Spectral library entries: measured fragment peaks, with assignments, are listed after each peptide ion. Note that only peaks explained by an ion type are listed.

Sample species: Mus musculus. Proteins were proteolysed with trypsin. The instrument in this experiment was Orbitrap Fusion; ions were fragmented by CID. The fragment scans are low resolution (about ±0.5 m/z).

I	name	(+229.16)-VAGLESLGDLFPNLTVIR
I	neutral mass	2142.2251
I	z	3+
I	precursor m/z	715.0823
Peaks
288.44,"10.66" y2 / 387.42,"8.88" y3 / 388.34,"2.21" y3 M+1 / 406.98,"11.49" y7++ /
450.59,"14.81" b7++ / 480.63,"13.95" y8++ / 488.41,"11.08" y4 / 536.62,"22.03" b9++ /
570.43,"5.88" b4 / 593.13,"100.00" b10++ / 601.38,"3.16" y5 / 666.70,"87.16" b11++ /
679.43,"4.42" y12++ / 698.46,"2.55" y6-NH3 / 699.45,"13.60" b5 / 700.52,"3.92" b5 M+1 /
705.88,"9.25" b12-H2O++ / 768.41,"4.93" b6-H2O / 786.48,"6.30" b6 / 794.54,"2.04" y7-H2O /
812.54,"81.30" y7 / 828.73,"27.86" b14++ / 879.42,"14.50" b15++ / 919.87,"39.33" b16-H2O++ /
928.64,"9.15" b16++ or a8 / 959.52,"32.62" y8 / 985.49,"14.97" b17++ / 1071.45,"12.65" b9 /
1072.46,"9.20" b9 M+1 / 1184.52,"6.78" b10 / 1185.49,"3.70" b10 M+1
//
Estimated confidence: very strong

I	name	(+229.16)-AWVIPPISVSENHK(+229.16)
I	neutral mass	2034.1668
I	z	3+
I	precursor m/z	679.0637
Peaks
301.37,"5.56" b1 / 314.35,"5.77" y3++ / 376.41,"32.67" y1 / 398.94,"8.85" b5++ /
487.43,"9.23" b2 / 513.43,"24.04" y2 / 515.51,"8.39" y7++ / 538.42,"5.27" b8-H2O++ /
586.39,"31.71" b3 / 587.51,"11.09" b3 M+1 / 610.35,"6.10" y3-NH3 / 627.45,"20.45" y3 /
628.53,"7.51" y3 M+1 / 673.28,"49.93" precursor-H2O+++ / 699.47,"100.00" b4 / 700.65,"47.07" b4 M+1 /
725.39,"7.59" y11++ / 756.43,"10.19" y4 / 757.62,"6.41" y4 M+1 / 775.15,"6.92" y12++ /
830.53,"14.12" b13++ / 843.41,"22.57" y5 / 844.50,"7.45" y5 M+1 / 868.19,"8.59" y13++ /
1006.54,"5.45" b7 / 1029.45,"7.34" y7
//
Estimated confidence: very strong